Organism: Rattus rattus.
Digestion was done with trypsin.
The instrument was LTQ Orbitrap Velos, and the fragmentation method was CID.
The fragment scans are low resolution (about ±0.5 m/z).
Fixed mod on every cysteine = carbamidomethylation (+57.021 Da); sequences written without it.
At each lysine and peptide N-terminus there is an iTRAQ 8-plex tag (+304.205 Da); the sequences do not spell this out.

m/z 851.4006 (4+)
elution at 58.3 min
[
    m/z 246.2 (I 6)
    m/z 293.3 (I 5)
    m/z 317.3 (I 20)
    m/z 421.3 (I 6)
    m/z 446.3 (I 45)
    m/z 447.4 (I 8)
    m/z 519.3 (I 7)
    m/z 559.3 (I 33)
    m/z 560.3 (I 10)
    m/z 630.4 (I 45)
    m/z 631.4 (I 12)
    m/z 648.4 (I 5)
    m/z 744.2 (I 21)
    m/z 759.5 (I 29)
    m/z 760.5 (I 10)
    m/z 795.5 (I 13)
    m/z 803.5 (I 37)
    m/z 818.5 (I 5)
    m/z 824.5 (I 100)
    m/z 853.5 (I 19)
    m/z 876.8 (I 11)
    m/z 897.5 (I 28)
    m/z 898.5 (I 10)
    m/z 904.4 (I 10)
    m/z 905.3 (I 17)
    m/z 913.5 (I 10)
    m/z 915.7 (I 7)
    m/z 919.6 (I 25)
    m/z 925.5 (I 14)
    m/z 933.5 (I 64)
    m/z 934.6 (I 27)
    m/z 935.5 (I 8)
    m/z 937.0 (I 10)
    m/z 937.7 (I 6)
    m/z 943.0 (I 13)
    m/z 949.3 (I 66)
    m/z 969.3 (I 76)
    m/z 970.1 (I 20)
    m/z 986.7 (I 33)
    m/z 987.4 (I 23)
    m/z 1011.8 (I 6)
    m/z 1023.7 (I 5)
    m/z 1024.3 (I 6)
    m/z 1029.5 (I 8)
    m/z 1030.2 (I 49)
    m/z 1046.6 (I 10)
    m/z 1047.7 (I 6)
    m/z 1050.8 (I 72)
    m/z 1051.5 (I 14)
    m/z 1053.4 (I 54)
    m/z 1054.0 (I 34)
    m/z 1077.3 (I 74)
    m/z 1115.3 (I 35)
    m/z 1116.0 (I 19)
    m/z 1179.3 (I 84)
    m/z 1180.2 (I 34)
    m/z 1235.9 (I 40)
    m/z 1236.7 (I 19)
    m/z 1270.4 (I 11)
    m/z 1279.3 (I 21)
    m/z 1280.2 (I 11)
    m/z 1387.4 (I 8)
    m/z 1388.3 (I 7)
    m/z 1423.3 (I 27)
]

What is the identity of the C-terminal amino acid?
R = arginine.

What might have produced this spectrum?
VDEFPLCGHM(ox)VSDEYEQLSSEALEAAR
Match confidence: 0.99

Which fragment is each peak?
m/z 1179.3: b17^2+
m/z 969.3: b14^2+
m/z 1050.8: b15^2+
m/z 949.3: y17^2+
m/z 933.5: y9
m/z 630.4: y6
m/z 446.3: y4
m/z 1235.9: b18^2+
m/z 803.5: b11^2+
m/z 1115.3: b16^2+
m/z 559.3: y5
m/z 759.5: y7
m/z 934.6: y9 isotope
m/z 1279.3: b19^2+
m/z 317.3: y3
m/z 795.5: b4
m/z 631.4: y6 isotope
m/z 1270.4: b19-H2O^2+
m/z 1046.6: y10
m/z 560.3: y5 isotope
m/z 760.5: y7 isotope
m/z 904.4: b13^2+
m/z 1029.5: y10-NH3
m/z 1387.4: b21^2+
m/z 447.4: y4 isotope
m/z 519.3: b2
m/z 246.2: y2
m/z 1047.7: y10 isotope
m/z 648.4: b3

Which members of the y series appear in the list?
y2, y3, y4, y5, y6, y7, y9, y10 and y17.

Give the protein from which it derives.
Large ribosomal subunit protein uL16 (Rpl10, Q6PDV7, Rattus norvegicus), residues 43 to 69 (other genes whose proteins hold it: 1).

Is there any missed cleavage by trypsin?
No site was missed.